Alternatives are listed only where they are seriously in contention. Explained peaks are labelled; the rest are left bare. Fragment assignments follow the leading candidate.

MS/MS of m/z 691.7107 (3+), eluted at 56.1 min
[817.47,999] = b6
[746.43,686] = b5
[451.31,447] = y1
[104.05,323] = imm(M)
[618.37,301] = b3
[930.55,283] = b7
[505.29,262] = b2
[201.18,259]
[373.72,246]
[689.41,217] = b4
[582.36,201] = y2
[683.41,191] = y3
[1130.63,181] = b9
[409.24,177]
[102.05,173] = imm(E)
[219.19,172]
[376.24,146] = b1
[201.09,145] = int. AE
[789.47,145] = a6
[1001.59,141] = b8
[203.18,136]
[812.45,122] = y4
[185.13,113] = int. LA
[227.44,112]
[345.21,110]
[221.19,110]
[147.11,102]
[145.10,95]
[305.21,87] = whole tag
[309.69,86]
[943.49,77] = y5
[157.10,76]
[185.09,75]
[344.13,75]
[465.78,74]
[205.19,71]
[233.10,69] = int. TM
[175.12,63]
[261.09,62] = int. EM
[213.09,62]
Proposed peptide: [+304.2054]-AELAGALAEMETMK[+304.2054]
Match confidence: almost certain, 99%
Mods: an iTRAQ 8-plex tag on the N-terminus and an iTRAQ 8-plex tag on K14
Formula: C75[13C]14H153N21[15N]2O28S2
Share of listed intensity explained: 72%
Backbone bonds with an ion: 13 of 13
Source protein: Rab GTPase-binding effector protein 2 (RABEP2, A0A452FRQ6)
Taxon: Capra hircus
Residues whose order the peaks leave open: none

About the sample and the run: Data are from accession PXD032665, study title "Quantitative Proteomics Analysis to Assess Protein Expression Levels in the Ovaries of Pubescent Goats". Origin (species): Capra hircus. Sample conditions: strain: Anhui white goat; material: ovary; itraq mix: prepubertal and pubertal ovaries. Proteolysis: trypsin. The spectra were recorded on Q Exactive HF.